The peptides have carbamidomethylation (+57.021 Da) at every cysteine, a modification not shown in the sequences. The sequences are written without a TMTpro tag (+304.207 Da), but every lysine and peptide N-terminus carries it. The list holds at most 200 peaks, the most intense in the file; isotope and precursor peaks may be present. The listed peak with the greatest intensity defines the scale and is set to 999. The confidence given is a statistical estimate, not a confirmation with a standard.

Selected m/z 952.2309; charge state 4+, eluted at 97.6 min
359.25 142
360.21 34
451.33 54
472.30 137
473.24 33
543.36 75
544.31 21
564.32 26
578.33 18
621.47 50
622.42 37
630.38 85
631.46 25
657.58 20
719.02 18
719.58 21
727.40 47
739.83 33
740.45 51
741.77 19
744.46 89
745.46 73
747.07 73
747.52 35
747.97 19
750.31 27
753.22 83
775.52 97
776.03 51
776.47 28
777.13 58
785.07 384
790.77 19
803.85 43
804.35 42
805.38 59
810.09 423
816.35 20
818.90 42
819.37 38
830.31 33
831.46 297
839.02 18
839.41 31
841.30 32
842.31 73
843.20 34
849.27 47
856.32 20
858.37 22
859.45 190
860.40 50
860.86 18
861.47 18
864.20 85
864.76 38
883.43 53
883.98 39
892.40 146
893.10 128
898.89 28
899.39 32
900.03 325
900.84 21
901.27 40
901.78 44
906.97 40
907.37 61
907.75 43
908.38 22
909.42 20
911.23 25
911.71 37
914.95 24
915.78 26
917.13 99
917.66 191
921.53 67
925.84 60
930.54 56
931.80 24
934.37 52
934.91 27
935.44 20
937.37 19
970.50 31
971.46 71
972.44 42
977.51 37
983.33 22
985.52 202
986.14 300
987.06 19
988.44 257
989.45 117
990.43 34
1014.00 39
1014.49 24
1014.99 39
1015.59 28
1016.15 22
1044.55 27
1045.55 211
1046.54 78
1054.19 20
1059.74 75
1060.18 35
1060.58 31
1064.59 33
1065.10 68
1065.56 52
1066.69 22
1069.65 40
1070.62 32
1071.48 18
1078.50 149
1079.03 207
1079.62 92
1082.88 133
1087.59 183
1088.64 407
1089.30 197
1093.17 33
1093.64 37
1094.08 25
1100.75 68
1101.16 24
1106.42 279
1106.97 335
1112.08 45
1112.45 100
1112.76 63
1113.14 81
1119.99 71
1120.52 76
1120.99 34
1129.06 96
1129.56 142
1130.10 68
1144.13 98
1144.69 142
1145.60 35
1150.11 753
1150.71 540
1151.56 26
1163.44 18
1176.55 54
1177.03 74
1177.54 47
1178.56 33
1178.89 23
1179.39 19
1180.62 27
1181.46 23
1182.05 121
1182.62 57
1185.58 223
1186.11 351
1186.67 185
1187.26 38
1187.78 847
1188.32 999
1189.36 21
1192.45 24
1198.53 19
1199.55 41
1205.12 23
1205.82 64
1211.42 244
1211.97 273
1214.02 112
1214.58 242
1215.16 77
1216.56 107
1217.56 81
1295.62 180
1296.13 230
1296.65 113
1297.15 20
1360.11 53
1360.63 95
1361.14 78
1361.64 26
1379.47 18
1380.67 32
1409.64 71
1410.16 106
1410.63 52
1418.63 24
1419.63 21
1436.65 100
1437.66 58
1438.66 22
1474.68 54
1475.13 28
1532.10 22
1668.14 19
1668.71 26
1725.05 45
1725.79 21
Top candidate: LVIDANDPHAQASFWGETLGYEVEDNSALIAR - 0.99
Modifications: only the fixed ones; Molecular formula: C163[13C]7H258N42[15N]2O55; Calculated mass: 3804.8920 Da; Precursor mass error: +0.7 ppm; Share of listed intensity explained: 21%; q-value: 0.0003; Species: Streptomyces formicae; Observed mass: 3804.894 Da; Order not shown by the fragments: L1-N6, P8-F14, G16-E17, T18-L19, N26-S27, I30-R32
Ions assigned: 359.25: y3, 360.21: y3 iso1, 472.30: y4, 473.24: y4 iso1, 543.36: y5, 630.38: y6 or b3, 744.46: y7, 775.52: b12++ or y14++, 859.45: y8, 860.40: y8 iso1, 892.40: b14++, 930.54: b6, 985.52: b15++, 988.44: y9, 989.45: y9 iso1, 1045.55: b7, 1046.54: b7 iso1, 1079.03: b17++, 1087.59: y10, 1129.06: y20++ or b18++, 1185.58: b19++, 1214.58: b20++, 1216.56: y11, 1217.56: y11 iso1, 1296.13: b21++, 1360.63: b22++, 1410.16: b23++, 1436.65: y13, 1437.66: y13 iso1

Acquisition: Organism of origin: Streptomyces formicae. Recorded for this sample: material: whole-cell biomass; medium: SFM agar; time: 5 days growth. Protein cleavage by trypsin. Which instrument and fragmentation? Orbitrap Eclipse and CID. Fragments were measured at unit resolution, so match them within 0.5 m/z.